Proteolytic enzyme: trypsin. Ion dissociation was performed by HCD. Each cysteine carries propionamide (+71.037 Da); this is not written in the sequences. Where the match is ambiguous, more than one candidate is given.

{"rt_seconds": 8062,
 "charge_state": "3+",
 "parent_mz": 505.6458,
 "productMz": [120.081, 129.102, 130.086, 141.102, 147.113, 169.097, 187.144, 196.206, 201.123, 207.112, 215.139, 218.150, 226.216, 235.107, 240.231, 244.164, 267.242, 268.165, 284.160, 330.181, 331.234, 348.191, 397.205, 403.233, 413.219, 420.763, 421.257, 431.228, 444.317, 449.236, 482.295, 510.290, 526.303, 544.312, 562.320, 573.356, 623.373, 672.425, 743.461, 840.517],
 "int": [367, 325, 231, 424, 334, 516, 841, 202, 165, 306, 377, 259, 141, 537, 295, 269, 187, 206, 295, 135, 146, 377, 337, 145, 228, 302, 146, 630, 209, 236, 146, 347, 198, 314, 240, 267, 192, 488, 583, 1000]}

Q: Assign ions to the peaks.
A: 147.113 = y1+; 218.150 = y2+; 331.234 = y3+; 444.317 = y4+; 573.356 = y5+; 672.425 = y6+; 743.461 = y7+; 840.517 = y8+; 420.763 = y8++; 215.139 = b2+; 449.236 = b4+; 562.320 = b5+; 129.102 = y1-H2O+; 130.086 = y1-NH3+; 201.123 = y2-NH3+; 284.160 = b3-H2O+; 431.228 = b4-H2O+; 544.312 = b5-H2O+; 187.144 = a2+; 141.102 = int(PA-CO); 169.097 = int(PA); 207.112 = int(SF-CO); 235.107 = int(SF); 268.165 = int(PAV); 330.181 = int(LSF-H2O); 348.191 = int(LSF); 397.205 = int(PAVE); 510.290 = int(PAVEL); 623.373 = int(PAVELL); 120.081 = imm(F)

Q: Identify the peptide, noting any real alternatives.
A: TLSFLIPAVELLAK, probability 99%

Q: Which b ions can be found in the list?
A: b2, b4 and b5.

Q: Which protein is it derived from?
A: ATP-dependent RNA helicase (PANT1444_LOCUS1532, A0A7S0E182, Phaeocystis antarctica), residues 67 to 80.

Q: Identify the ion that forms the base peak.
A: The peak at m/z 840.517 is the ion y8+, which here means the last 8 residues (PAVELLAK), charge 1+.

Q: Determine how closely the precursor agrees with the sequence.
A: A theoretical m/z of 505.6446 puts the error at +2.4 ppm.